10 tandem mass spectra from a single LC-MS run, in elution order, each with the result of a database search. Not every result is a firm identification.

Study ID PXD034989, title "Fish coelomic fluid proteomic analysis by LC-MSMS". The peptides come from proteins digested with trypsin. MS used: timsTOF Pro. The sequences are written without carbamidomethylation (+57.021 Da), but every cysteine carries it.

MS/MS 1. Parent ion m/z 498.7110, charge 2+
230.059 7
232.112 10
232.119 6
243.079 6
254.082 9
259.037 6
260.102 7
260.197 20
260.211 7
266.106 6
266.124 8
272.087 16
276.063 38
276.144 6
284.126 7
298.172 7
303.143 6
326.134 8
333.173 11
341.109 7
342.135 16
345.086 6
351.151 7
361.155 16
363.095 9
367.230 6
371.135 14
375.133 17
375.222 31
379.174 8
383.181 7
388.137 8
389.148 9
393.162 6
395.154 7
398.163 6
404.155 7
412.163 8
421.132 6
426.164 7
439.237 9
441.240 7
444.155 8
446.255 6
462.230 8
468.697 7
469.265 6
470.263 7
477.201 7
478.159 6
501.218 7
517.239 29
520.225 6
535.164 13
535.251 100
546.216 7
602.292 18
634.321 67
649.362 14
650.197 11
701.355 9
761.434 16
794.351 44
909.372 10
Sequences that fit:
#1 SDCDCVIK [0.65]
#2 other [0.35]
Observed mass: 995.407 Da
Peaks accounted for:
230.059 7 ?
232.112 10 ?
232.119 6 ?
243.079 6 ?
254.082 9 ?
259.037 6 ?
260.102 7 ?
260.197 20 y2
260.211 7 ?
266.106 6 ?
266.124 8 ?
272.087 16 ?
276.063 38 ?
276.144 6 ?
284.126 7 ?
298.172 7 ?
303.143 6 ?
326.134 8 ?
333.173 11 ?
341.109 7 ?
342.135 16 ?
345.086 6 b3-18
351.151 7 ?
361.155 16 ?
363.095 9 b3
367.230 6 ?
371.135 14 ?
375.133 17 ?
375.222 31 ?
379.174 8 ?
383.181 7 ?
388.137 8 ?
389.148 9 ?
393.162 6 ?
395.154 7 ?
398.163 6 ?
404.155 7 ?
412.163 8 ?
421.132 6 ?
426.164 7 ?
439.237 9 ?
441.240 7 ?
444.155 8 ?
446.255 6 ?
462.230 8 ?
468.697 7 ?
469.265 6 ?
470.263 7 ?
477.201 7 ?
478.159 6 ?
501.218 7 ?
517.239 29 ?
520.225 6 ?
535.164 13 ?
535.251 100 ?
546.216 7 ?
602.292 18 ?
634.321 67 y5
649.362 14 ?
650.197 11 ?
701.355 9 ?
761.434 16 ?
794.351 44 y6
909.372 10 y7

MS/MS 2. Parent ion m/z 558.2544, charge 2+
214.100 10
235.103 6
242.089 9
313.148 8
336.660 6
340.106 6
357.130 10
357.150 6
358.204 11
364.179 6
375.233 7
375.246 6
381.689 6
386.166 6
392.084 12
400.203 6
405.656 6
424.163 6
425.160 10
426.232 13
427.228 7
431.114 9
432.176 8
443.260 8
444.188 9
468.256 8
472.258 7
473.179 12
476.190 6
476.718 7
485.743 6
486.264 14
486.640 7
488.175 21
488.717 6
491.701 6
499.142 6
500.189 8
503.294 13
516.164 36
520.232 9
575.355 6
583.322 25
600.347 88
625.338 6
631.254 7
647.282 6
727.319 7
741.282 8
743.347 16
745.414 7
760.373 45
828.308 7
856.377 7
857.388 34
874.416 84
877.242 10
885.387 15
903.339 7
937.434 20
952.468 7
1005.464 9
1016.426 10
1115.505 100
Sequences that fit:
#1 SMHCPASGIR [0.70]
#2 other [0.30]
Observed mass: 1114.494 Da
Peaks accounted for:
214.100 10 ?
235.103 6 ?
242.089 9 ?
313.148 8 int(PASG)
336.660 6 ?
340.106 6 ?
357.130 10 ?
357.150 6 ?
358.204 11 ?
364.179 6 ?
375.233 7 ?
375.246 6 ?
381.689 6 ?
386.166 6 ?
392.084 12 ?
400.203 6 ?
405.656 6 b8-18^2
424.163 6 ?
425.160 10 ?
426.232 13 int(PASGI)
427.228 7 ?
431.114 9 ?
432.176 8 ?
443.260 8 ?
444.188 9 ?
468.256 8 ?
472.258 7 ?
473.179 12 ?
476.190 6 ?
476.718 7 ?
485.743 6 ?
486.264 14 y5-17
486.640 7 ?
488.175 21 a4
488.717 6 ?
491.701 6 ?
499.142 6 ?
500.189 8 ?
503.294 13 y5
516.164 36 b4
520.232 9 ?
575.355 6 ?
583.322 25 y6-17
600.347 88 y6
625.338 6 ?
631.254 7 ?
647.282 6 ?
727.319 7 ?
741.282 8 ?
743.347 16 y7-17
745.414 7 ?
760.373 45 y7
828.308 7 b8
856.377 7 ?
857.388 34 ?
874.416 84 ?
877.242 10 ?
885.387 15 ?
903.339 7 ?
937.434 20 ?
952.468 7 ?
1005.464 9 ?
1016.426 10 ?
1115.505 100 parent

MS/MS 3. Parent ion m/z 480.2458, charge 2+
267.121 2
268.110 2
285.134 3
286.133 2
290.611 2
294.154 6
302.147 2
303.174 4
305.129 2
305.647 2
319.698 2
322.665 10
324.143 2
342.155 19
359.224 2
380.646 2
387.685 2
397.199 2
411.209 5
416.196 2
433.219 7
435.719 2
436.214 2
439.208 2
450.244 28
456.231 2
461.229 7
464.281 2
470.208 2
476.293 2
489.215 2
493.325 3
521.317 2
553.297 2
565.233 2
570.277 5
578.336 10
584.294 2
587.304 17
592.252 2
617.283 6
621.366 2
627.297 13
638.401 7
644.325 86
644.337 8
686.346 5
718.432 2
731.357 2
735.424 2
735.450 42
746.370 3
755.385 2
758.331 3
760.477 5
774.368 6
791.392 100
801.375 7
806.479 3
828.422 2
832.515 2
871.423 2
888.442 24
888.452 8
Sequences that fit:
#1 APFGHFQR [0.98]
Matched intensity: 62%; Observed mass: 958.477 Da; Order not shown by the fragments: Q7-R8
Peaks accounted for:
267.121 2 ?
268.110 2 ?
285.134 3 int(HF)
286.133 2 ?
290.611 2 ?
294.154 6 y4^2
302.147 2 int(PFG)
303.174 4 y2
305.129 2 ?
305.647 2 ?
319.698 2 ?
322.665 10 y5^2
324.143 2 ?
342.155 19 int(FGH)
359.224 2 ?
380.646 2 ?
387.685 2 y6-17^2
397.199 2 ?
411.209 5 ?
416.196 2 ?
433.219 7 y3-17
435.719 2 ?
436.214 2 y7-17^2
439.208 2 int(PFGH)
450.244 28 y3
456.231 2 ?
461.229 7 ?
464.281 2 ?
470.208 2 ?
476.293 2 ?
489.215 2 ?
493.325 3 ?
521.317 2 ?
553.297 2 ?
565.233 2 ?
570.277 5 y4-17
578.336 10 ?
584.294 2 ?
587.304 17 y4
592.252 2 ?
617.283 6 ?
621.366 2 ?
627.297 13 y5-17
638.401 7 ?
644.325 86 y5
644.337 8 ?
686.346 5 ?
718.432 2 ?
731.357 2 ?
735.424 2 ?
735.450 42 ?
746.370 3 ?
755.385 2 ?
758.331 3 ?
760.477 5 ?
774.368 6 y6-17
791.392 100 y6
801.375 7 ?
806.479 3 ?
828.422 2 ?
832.515 2 ?
871.423 2 y7-17
888.442 24 ?
888.452 8 y7

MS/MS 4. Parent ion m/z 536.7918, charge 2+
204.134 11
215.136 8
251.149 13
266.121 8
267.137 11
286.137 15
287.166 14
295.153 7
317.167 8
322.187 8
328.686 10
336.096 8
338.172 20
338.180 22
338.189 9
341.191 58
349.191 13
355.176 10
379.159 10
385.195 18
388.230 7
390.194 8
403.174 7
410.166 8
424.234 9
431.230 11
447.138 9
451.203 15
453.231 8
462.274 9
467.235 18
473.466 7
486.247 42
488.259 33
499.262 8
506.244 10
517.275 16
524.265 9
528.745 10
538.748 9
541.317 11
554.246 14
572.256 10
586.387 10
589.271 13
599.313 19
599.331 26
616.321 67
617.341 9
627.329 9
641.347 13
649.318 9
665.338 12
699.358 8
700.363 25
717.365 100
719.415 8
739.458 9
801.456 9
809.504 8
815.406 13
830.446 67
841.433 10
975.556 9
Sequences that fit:
#1 EILTGAFHGK [0.95]
Matched intensity: 34%; Observed mass: 1071.569 Da; Order not shown by the fragments: E1-I2, G5-A6, G9-K10
Peaks accounted for:
204.134 11 y2
215.136 8 a2
251.149 13 ?
266.121 8 ?
267.137 11 ?
286.137 15 ?
287.166 14 ?
295.153 7 ?
317.167 8 ?
322.187 8 ?
328.686 10 ?
336.096 8 ?
338.172 20 ?
338.180 22 ?
338.189 9 ?
341.191 58 y3
349.191 13 ?
355.176 10 ?
379.159 10 ?
385.195 18 ?
388.230 7 ?
390.194 8 ?
403.174 7 ?
410.166 8 ?
424.234 9 ?
431.230 11 ?
447.138 9 ?
451.203 15 ?
453.231 8 ?
462.274 9 ?
467.235 18 ?
473.466 7 ?
486.247 42 ?
488.259 33 y4
499.262 8 ?
506.244 10 ?
517.275 16 ?
524.265 9 ?
528.745 10 ?
538.748 9 ?
541.317 11 ?
554.246 14 ?
572.256 10 ?
586.387 10 ?
589.271 13 ?
599.313 19 ?
599.331 26 ?
616.321 67 y6
617.341 9 ?
627.329 9 ?
641.347 13 ?
649.318 9 ?
665.338 12 ?
699.358 8 y7-18
700.363 25 ?
717.365 100 y7
719.415 8 ?
739.458 9 ?
801.456 9 ?
809.504 8 ?
815.406 13 ?
830.446 67 y8
841.433 10 ?
975.556 9 ?

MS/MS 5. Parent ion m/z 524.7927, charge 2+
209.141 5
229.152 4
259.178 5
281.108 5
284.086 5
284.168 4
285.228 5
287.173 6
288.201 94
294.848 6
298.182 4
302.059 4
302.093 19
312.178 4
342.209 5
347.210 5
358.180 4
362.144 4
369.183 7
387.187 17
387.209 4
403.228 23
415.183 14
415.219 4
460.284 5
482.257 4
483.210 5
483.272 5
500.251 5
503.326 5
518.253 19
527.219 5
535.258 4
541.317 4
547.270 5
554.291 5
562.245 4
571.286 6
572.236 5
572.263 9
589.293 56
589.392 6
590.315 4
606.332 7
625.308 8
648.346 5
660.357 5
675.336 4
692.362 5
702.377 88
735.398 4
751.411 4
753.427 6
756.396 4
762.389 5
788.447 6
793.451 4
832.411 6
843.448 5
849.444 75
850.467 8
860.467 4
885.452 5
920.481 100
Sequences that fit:
#1 KAFLADDIR [0.98]
Matched intensity: 65%; Observed mass: 1047.571 Da; Order not shown by the fragments: I8-R9
Peaks accounted for:
209.141 5 ?
229.152 4 ?
259.178 5 ?
281.108 5 ?
284.086 5 ?
284.168 4 ?
285.228 5 ?
287.173 6 ?
288.201 94 y2
294.848 6 ?
298.182 4 ?
302.059 4 ?
302.093 19 ?
312.178 4 ?
342.209 5 ?
347.210 5 b3
358.180 4 ?
362.144 4 ?
369.183 7 ?
387.187 17 ?
387.209 4 ?
403.228 23 y3
415.183 14 int(LADD)
415.219 4 ?
460.284 5 b4
482.257 4 ?
483.210 5 ?
483.272 5 ?
500.251 5 y4-18
503.326 5 ?
518.253 19 y4
527.219 5 ?
535.258 4 ?
541.317 4 ?
547.270 5 ?
554.291 5 ?
562.245 4 ?
571.286 6 y5-18
572.236 5 ?
572.263 9 y5-17
589.293 56 y5
589.392 6 ?
590.315 4 ?
606.332 7 ?
625.308 8 ?
648.346 5 ?
660.357 5 ?
675.336 4 ?
692.362 5 ?
702.377 88 y6
735.398 4 ?
751.411 4 ?
753.427 6 ?
756.396 4 ?
762.389 5 ?
788.447 6 ?
793.451 4 ?
832.411 6 y7-17
843.448 5 ?
849.444 75 y7
850.467 8 ?
860.467 4 ?
885.452 5 ?
920.481 100 y8

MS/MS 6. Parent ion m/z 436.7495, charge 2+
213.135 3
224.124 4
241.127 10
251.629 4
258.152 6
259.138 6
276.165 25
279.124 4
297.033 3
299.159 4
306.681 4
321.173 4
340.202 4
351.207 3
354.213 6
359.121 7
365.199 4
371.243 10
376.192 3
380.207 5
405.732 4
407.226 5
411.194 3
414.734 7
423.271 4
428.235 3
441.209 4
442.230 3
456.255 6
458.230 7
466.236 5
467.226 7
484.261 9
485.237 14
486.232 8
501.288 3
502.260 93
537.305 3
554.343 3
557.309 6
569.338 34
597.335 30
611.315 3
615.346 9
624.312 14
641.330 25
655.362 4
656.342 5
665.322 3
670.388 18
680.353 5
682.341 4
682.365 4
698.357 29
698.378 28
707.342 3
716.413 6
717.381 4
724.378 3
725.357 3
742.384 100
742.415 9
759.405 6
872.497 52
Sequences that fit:
#1 RTLPETR [0.35]
#2 other [0.65]
Observed mass: 871.484 Da
Peaks accounted for:
213.135 3 ?
224.124 4 ?
241.127 10 b2-17
251.629 4 ?
258.152 6 b2
259.138 6 y2-17
276.165 25 y2
279.124 4 ?
297.033 3 ?
299.159 4 ?
306.681 4 ?
321.173 4 ?
340.202 4 ?
351.207 3 ?
354.213 6 b3-17
359.121 7 ?
365.199 4 ?
371.243 10 b3
376.192 3 ?
380.207 5 ?
405.732 4 ?
407.226 5 ?
411.194 3 ?
414.734 7 ?
423.271 4 ?
428.235 3 parent-17^2
441.209 4 ?
442.230 3 ?
456.255 6 ?
458.230 7 ?
466.236 5 ?
467.226 7 ?
484.261 9 ?
485.237 14 y4-17
486.232 8 ?
501.288 3 ?
502.260 93 y4
537.305 3 ?
554.343 3 ?
557.309 6 ?
569.338 34 a5
597.335 30 b5
611.315 3 ?
615.346 9 y5
624.312 14 ?
641.330 25 ?
655.362 4 ?
656.342 5 ?
665.322 3 ?
670.388 18 a6
680.353 5 ?
682.341 4 ?
682.365 4 ?
698.357 29 ?
698.378 28 b6
707.342 3 ?
716.413 6 ?
717.381 4 ?
724.378 3 ?
725.357 3 ?
742.384 100 ?
742.415 9 ?
759.405 6 ?
872.497 52 parent

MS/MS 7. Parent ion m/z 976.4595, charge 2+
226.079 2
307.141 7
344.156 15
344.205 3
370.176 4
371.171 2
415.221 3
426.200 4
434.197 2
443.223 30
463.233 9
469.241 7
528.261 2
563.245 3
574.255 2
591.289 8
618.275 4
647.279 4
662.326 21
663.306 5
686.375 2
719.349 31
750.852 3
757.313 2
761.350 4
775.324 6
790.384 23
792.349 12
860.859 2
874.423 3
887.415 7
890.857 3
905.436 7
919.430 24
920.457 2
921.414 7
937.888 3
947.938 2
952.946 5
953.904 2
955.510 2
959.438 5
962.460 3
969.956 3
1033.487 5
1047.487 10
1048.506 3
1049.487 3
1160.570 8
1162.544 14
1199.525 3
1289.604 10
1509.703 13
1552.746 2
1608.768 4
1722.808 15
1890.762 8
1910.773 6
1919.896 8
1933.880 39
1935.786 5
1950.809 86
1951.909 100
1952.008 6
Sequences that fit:
#1 AKDQGYEIVSFADTDHR [0.75]
#2 other [0.25]
Observed mass: 1950.904 Da
Peaks accounted for:
226.079 2 ?
307.141 7 ?
344.156 15 ?
344.205 3 ?
370.176 4 ?
371.171 2 ?
415.221 3 ?
426.200 4 b4-17
434.197 2 ?
443.223 30 b4
463.233 9 ?
469.241 7 ?
528.261 2 y4
563.245 3 ?
574.255 2 ?
591.289 8 ?
618.275 4 ?
647.279 4 ?
662.326 21 ?
663.306 5 b6
686.375 2 ?
719.349 31 ?
750.852 3 ?
757.313 2 ?
761.350 4 ?
775.324 6 b7-17
790.384 23 ?
792.349 12 b7
860.859 2 ?
874.423 3 ?
887.415 7 b8-18
890.857 3 ?
905.436 7 b8
919.430 24 ?
920.457 2 ?
921.414 7 ?
937.888 3 ?
947.938 2 ?
952.946 5 ?
953.904 2 ?
955.510 2 ?
959.438 5 ?
962.460 3 ?
969.956 3 ?
1033.487 5 ?
1047.487 10 y9
1048.506 3 ?
1049.487 3 ?
1160.570 8 y10
1162.544 14 ?
1199.525 3 ?
1289.604 10 y11
1509.703 13 y13
1552.746 2 ?
1608.768 4 ?
1722.808 15 ?
1890.762 8 ?
1910.773 6 ?
1919.896 8 ?
1933.880 39 ?
1935.786 5 ?
1950.809 86 ?
1951.909 100 parent
1952.008 6 ?

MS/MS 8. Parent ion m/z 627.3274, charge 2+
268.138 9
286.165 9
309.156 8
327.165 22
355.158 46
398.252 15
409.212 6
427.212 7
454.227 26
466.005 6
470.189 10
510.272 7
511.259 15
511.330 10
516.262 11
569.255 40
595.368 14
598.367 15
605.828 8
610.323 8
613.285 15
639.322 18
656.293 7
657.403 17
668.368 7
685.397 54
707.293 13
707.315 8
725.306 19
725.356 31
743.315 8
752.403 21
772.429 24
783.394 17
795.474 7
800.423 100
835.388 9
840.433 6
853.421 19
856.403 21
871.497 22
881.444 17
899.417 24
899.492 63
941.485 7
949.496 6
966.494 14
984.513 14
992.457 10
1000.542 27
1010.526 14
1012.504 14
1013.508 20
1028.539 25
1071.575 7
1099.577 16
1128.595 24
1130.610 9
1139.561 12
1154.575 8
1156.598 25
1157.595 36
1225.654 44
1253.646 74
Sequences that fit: unassigned
Observed mass: 1252.640 Da

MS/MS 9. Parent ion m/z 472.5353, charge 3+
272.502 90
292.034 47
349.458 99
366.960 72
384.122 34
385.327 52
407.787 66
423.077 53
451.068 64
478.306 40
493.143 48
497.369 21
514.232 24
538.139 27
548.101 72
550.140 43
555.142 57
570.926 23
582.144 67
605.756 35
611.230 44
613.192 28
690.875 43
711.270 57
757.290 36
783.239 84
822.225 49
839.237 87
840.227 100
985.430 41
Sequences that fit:
#1 DCISM[Oxidation]CADTKAK [0.45]
#2 other [0.55]
Observed mass: 1414.584 Da
Peaks accounted for:
272.502 90 ?
292.034 47 ?
349.458 99 ?
366.960 72 ?
384.122 34 ?
385.327 52 ?
407.787 66 ?
423.077 53 ?
451.068 64 ?
478.306 40 ?
493.143 48 ?
497.369 21 ?
514.232 24 y9^2
538.139 27 ?
548.101 72 ?
550.140 43 ?
555.142 57 ?
570.926 23 ?
582.144 67 ?
605.756 35 ?
611.230 44 ?
613.192 28 ?
690.875 43 ?
711.270 57 ?
757.290 36 ?
783.239 84 b6
822.225 49 ?
839.237 87 ?
840.227 100 ?
985.430 41 ?

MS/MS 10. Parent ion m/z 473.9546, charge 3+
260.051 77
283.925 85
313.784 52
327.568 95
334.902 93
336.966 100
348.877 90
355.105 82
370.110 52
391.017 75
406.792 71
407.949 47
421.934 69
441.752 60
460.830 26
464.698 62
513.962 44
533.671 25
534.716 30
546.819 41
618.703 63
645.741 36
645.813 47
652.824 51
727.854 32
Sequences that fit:
#1 ILTFFFLLLHR [0.55]
#2 other [0.45]
Observed mass: 1418.842 Da
Peaks accounted for:
260.051 77 ?
283.925 85 ?
313.784 52 ?
327.568 95 ?
334.902 93 ?
336.966 100 ?
348.877 90 ?
355.105 82 ?
370.110 52 ?
391.017 75 ?
406.792 71 ?
407.949 47 ?
421.934 69 ?
441.752 60 ?
460.830 26 ?
464.698 62 ?
513.962 44 ?
533.671 25 ?
534.716 30 ?
546.819 41 y8^2
618.703 63 ?
645.741 36 ?
645.813 47 ?
652.824 51 ?
727.854 32 ?